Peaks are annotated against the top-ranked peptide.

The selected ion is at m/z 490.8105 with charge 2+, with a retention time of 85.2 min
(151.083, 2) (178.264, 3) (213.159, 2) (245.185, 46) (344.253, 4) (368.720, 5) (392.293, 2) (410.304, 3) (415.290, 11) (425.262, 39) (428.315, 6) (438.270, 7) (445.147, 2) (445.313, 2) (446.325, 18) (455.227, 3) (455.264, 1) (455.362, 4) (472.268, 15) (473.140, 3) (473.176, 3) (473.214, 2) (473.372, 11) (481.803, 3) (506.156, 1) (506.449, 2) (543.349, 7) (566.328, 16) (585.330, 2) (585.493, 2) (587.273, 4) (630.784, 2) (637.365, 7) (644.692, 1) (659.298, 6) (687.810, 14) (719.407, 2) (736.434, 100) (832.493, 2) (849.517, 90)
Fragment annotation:
- y2 +LL, 245.185
- y3 +V, 344.253
- y4 +A, 415.290
- y5 +Q, 543.349
- b4, 438.270
- b5 +Q, 566.328
- b6 +A, 637.365
- b7 +V, 736.434
- b8 +L, 849.517
- b7-NH3, 719.407
- b8-NH3, 832.493
- precursor-H2O^2, 481.803
- int VL, 213.159
Candidate: LPNIQAVLL - 99%
Modified residues: none | Chemical formula: C46H81N11O12 | Share of listed intensity explained: 66% | Bond coverage: 5 of 8 | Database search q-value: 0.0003 | Order taken from the database: L1-I4

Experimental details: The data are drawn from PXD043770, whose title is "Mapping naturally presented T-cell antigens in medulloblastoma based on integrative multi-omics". The origin of the sample is Homo sapiens. The sample: material: brain tumor tissue; clinical group: medulloblastoma; extract: HLA class I immunoprecipitation (W6/32). No protease digestion was performed before the peptides were measured. Fragment spectra were generated by CID and measured on Orbitrap Fusion Lumos.